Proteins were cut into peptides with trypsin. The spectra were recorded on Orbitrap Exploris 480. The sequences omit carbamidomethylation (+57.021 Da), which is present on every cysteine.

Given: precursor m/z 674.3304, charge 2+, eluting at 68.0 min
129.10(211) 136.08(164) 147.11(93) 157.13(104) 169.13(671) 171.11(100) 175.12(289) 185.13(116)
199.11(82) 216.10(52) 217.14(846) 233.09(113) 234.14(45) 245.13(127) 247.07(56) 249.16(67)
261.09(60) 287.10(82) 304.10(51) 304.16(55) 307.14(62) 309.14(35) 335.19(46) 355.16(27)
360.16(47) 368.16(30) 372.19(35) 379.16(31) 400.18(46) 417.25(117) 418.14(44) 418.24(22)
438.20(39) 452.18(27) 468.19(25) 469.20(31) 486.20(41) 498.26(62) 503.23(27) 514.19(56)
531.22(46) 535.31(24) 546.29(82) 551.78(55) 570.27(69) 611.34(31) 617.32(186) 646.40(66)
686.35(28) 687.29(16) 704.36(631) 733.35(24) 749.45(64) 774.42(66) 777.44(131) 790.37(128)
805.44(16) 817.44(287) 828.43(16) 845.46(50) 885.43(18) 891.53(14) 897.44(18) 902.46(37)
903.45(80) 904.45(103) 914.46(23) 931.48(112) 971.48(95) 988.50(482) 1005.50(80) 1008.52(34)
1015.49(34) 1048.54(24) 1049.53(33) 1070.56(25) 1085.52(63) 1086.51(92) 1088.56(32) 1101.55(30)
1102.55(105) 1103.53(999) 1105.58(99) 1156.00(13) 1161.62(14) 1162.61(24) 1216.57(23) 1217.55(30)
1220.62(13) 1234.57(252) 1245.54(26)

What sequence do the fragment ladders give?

The precursor sits at m/z 674.3304 with charge 2+, so the neutral mass is 1346.646 Da.

y-ion series, C-terminus onward, starting at 19.018 (water plus a proton):
y1 175.12: +156.10 = R
y2 304.16: +129.04 = E
y3 417.25: +113.09 = L/I
y4 546.29: +129.04 = E
y5 617.32: +71.03 = A
y6 704.36: +87.04 = S
y7 817.44: +113.08 = L/I
y8 931.48: +114.04 = N
y9 988.50: +57.02 = G
y10 1103.53: +115.03 = maybe D
y11 1234.57: +131.04 = M
Beyond the last y ion, up to the whole peptide (MH+): 113.08 = L/I

b ladder (N-terminus first), start = proton (1.007):
b2 245.13: +244.12 = tentatively F + P, or L/I + M, order unknown
b3 360.16: +115.03 = maybe D
b5 531.22: +171.06 = tentatively G + N, order unknown

Combined: LM[115.03 Da]GNLSAELER. These steps give only the mass of each gap. L = Leu or Ile.

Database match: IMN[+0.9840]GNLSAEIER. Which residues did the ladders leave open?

N[+0.9840] accounts for the 115.03 gap (calc. 115.027).
Whole peptide: calculated 1346.650 Da, measured 1346.646.

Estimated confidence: 99%
Assigned peaks:
  175.12 y1
  304.16 y2
  417.25 y3
  546.29 y4
  617.32 y5
  704.36 y6
  817.44 y7
  931.48 y8
  988.50 y9
  1103.53 y10
  1234.57 y11
  245.13 b2
  360.16 b3
  531.22 b5
  686.35 y6-H2O
  914.46 y8-NH3
  971.48 y9-NH3
  1085.52 y10-H2O
  1086.51 y10-NH3
  1216.57 y11-H2O
  1217.55 y11-NH3
  514.19 b5-NH3
  217.14 a2
  503.23 a5
  247.07 internal MN[+0.9840]
  287.10 internal N[+0.9840]GN
  304.10 internal MN[+0.9840]G
  372.19 internal GNLS
  400.18 internal N[+0.9840]GNL
  418.14 internal MN[+0.9840]GN